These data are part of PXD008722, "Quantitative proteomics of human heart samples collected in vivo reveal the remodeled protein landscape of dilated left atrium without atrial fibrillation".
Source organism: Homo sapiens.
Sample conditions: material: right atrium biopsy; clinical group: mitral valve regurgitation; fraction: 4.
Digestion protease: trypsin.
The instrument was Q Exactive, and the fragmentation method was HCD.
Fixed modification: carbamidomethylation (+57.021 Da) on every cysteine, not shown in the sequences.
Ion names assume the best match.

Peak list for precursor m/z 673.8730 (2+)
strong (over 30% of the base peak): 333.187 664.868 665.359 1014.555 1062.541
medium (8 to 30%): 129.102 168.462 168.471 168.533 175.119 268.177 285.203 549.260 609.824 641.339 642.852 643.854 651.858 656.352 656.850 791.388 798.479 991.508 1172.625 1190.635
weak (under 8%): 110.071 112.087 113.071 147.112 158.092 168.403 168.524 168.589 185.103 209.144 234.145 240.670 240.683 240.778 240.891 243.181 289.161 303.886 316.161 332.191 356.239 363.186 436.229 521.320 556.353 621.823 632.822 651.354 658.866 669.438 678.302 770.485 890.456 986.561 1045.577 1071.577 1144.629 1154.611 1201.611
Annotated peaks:
ion	m/z
y1+ +R	175.119
y3+ +GT	333.187
y5+ +SE	549.260
y6+ +E	678.302
y7+ +L	791.388
y8+ +V	890.456
y9+ +T	991.508
y10+ +A	1062.541
y11++ +R	609.824
b2+ +KR	285.203
b3+ +A	356.239
b5+ +TV	556.353
b6+ +L	669.438
b7+ +E	798.479
b9+ +SE	1014.555
b10+ +G	1071.577
b11+ +T	1172.625
y1-NH3+	158.092
y3-NH3+	316.161
y11-NH3+	1201.611
b2-NH3+	268.177
b11-H2O+	1154.611
a7+	770.485
a9+	986.561
a11+	1144.629
p-H2O++	664.868
p-NH3++	665.359
immonium R-NH3	112.087
Call: KRATVLESEGTR
Chance of being right: 99%
Formula: C55H99N19O20 | Error: +0.1 ppm | Matched intensity: 67% | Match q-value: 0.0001 | Precursor neutral mass: 1345.731 Da | Order taken from the database: S8-E9